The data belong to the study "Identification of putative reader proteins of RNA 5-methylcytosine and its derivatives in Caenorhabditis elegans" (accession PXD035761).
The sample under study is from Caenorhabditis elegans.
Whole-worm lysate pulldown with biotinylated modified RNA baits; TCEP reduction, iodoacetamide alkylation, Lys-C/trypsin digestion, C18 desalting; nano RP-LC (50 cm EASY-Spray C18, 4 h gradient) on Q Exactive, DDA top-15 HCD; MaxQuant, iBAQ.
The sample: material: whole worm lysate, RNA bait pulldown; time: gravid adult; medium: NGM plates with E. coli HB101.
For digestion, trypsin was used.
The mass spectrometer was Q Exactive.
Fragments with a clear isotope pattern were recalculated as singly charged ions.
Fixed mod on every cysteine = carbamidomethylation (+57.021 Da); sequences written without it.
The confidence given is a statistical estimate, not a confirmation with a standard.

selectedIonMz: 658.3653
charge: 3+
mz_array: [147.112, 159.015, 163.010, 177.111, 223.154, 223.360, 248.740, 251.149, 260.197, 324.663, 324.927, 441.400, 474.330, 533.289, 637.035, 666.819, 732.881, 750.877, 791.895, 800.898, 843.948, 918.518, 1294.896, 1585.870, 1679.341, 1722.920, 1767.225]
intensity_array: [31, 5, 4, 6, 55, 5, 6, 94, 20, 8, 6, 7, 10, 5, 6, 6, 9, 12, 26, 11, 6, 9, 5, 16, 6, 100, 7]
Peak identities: 147.112 [y1 +K] | 260.197 [y2 +I] | 474.330 [y4 +TL] | 1585.870 [y14] | 1722.920 [y15 +H] | 918.518 [y16^2+ +L] | 251.149 [b2 +HL] | 800.898 [b14^2+] | 791.895 [b14-H2O^2+] | 223.154 [a2]
Best hit: HLHLAIRGDEELDTLIK
Probability: 90%
Modified residues: none
Calculated monoisotopic mass: 1972.0742 Da
Mass error: -0.1 ppm
Bond coverage: 7 of 16
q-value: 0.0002
Protein match: Histone H2A.V (htz-1, Q27511)
Position in protein: 88-104
Species: Caenorhabditis elegans